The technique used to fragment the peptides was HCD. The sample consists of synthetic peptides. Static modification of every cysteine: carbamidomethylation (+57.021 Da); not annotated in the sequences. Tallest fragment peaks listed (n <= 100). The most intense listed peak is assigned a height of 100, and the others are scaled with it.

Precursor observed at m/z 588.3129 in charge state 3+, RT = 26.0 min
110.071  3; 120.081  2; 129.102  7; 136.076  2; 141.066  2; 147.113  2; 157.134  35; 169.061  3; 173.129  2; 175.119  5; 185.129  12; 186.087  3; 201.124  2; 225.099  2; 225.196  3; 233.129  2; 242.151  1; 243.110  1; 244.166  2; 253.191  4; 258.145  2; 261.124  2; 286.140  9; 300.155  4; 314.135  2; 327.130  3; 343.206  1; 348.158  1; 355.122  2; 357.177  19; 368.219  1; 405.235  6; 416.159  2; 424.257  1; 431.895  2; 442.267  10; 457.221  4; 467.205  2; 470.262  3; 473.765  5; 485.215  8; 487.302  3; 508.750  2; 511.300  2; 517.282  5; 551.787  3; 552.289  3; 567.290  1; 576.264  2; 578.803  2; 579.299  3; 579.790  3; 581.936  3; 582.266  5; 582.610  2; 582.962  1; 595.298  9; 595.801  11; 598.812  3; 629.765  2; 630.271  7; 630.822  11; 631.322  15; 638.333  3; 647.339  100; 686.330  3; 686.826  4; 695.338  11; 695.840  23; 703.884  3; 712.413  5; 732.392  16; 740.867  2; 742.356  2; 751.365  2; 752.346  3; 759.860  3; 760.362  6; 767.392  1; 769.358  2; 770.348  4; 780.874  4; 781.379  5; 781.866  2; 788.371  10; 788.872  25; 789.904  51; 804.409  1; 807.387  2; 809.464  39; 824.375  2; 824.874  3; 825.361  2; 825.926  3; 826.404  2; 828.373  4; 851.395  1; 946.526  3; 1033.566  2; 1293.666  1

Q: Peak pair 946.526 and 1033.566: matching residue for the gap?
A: The spacing comes out at 87.040. That corresponds to serine (S), residue mass 87.032.

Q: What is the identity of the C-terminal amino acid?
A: R, that is, arginine.

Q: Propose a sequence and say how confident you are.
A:
- AIDGLPYSHPPQPSKR, confident, 99%

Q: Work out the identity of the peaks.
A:
110.071: Imm-H
136.076: Imm-Y
157.134: a2
175.119: y1
185.129: b2
225.099: int(SH)
233.129: int(PY-CO)
261.124: int(PY)
286.140: int(IDG)
300.155: b3
348.158: int(PYS)
357.177: b4
405.235: y7++
442.267: a5
470.262: b5
473.765: y8++
485.215: int(PYSH)
487.302: y4
517.282: y9++
582.266: int(PYSHP)
598.812: y10++
638.333: y11-H2O++
647.339: y11++
703.884: y12++
712.413: y6
732.392: y13++
789.904: y14++
809.464: y7
946.526: y8
1033.566: y9
1293.666: y11

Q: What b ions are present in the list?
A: b2, b3, b4 and b5.

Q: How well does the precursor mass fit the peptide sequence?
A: Compared with the calculated m/z (588.3127), the error amounts to +0.4 ppm.

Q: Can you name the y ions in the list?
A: y1, y4, y6, y7, y8, y9, y10, y11, y12, y13 and y14.